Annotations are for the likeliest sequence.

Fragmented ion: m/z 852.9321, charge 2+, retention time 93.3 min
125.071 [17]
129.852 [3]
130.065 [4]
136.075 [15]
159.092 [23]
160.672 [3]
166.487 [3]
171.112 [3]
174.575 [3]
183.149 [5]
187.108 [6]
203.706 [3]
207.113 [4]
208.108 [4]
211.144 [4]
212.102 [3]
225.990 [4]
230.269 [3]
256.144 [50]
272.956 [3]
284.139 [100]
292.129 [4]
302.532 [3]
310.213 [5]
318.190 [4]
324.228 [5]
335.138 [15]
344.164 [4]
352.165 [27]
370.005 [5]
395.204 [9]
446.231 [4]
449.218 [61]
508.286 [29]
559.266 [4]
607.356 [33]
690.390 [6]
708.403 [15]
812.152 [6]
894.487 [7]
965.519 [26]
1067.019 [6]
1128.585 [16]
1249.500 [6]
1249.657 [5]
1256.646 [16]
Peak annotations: 352.17 -> y2+ +WF; 449.22 -> y3+ +P; 395.20 -> b4+; 508.29 -> b5+ +L; 607.36 -> b6+ +V; 708.40 -> b7+ +T; 894.49 -> b8+ +W; 965.52 -> b9+ +A; 1128.59 -> b10+ +Y; 1256.65 -> b11+ +Q; 559.27 -> y4-H2O+; 690.39 -> b7-H2O+; 171.11 -> int. AV; 256.14 -> int. PW-CO; 284.14 -> int. PW; 292.13 -> int. YQ; 136.08 -> Imm-Y; 159.09 -> Imm-W
ID: SAVHLVTWAYQPWF
Reliability: near certain
Other possibilities: none found
Mods: none; Chemical formula: C85H113N19O19; Calculated mass: 1703.8460 Da; Error: +2.1 ppm; Protein match: Light-harvesting protein (THSYN_31000, A0A2K8UIG6); Observed mass: 1703.850 Da; Cleavage: one end was not made by the enzyme

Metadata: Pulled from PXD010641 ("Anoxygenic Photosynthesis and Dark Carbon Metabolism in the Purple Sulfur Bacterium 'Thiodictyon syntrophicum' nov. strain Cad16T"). Taxonomy: Candidatus Thiodictyon syntrophicum str. Cad16. Experimental condition: strain: Cad16T; genome: GCA_002813775.1; material: cells from in situ dialysis bag culture; medium: autotrophic Pfennig's medium II; setting: Lake Cadagno chemocline, in situ. Digestion enzyme: trypsin. Fragment spectra were generated by HCD and measured on Q Exactive.